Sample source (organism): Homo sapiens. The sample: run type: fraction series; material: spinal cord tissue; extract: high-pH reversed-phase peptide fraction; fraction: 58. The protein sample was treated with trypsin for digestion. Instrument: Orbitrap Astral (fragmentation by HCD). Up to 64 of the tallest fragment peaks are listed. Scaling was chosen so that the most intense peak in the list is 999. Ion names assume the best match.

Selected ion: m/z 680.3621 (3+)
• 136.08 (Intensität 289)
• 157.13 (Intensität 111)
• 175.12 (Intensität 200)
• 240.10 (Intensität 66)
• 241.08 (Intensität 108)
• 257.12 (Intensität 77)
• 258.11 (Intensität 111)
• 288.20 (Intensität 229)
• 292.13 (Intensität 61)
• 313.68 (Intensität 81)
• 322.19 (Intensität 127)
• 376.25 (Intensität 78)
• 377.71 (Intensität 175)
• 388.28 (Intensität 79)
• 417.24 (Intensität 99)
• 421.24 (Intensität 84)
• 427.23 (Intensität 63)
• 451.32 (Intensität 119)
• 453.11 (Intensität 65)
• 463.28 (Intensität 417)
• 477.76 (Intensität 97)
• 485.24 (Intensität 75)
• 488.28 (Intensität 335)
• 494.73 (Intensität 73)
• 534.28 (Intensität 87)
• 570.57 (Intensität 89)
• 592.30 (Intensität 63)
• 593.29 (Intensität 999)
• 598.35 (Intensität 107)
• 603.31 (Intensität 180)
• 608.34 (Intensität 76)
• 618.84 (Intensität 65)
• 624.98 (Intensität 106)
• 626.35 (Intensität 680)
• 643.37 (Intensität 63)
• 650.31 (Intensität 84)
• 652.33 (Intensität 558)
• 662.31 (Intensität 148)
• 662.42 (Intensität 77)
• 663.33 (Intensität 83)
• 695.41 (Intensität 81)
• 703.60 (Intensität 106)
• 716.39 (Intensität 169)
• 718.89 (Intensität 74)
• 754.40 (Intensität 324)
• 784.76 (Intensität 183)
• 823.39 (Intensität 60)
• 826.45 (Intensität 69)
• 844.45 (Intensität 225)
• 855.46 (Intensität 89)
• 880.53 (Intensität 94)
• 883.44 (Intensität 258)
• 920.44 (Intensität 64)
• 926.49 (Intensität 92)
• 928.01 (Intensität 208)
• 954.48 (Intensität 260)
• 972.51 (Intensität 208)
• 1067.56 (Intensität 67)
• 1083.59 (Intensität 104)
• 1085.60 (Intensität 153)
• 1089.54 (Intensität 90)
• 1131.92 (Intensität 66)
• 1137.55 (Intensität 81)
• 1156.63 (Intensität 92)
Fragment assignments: y1 175.12; y2 288.20; y3 417.24; y4 488.28; y5 603.31; y6 716.39; y7 844.45; y8 972.51; y9 1085.60; y10 1156.63; b1 376.25; b2 463.28; b3 626.35; b4 754.40; b5 883.44; b6 954.48; b7 1067.56; y7-H2O 826.45; y8-H2O++ 477.76; b3-H2O 608.34; a3 598.35; a6 926.49; internal-QE-H2O 240.10; internal-QQ 257.12; internal-QE 258.11; internal-YQ 292.13; internal-QQLD 485.24; imm. Y 136.08
Candidate peptides:
1. [+304.2071]-ASYQEAIQQLDAELR (0.99)
PTMs: a TMTpro tag on the N-terminus
Precursor mass error: -0.5 ppm
Explained intensity: 51%
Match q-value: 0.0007
Source protein: Neurofilament heavy polypeptide (NEFH, P12036)
Measured neutral mass: 2038.064 Da
Termini: one end was not made by the enzyme
Stretches of unproven order: none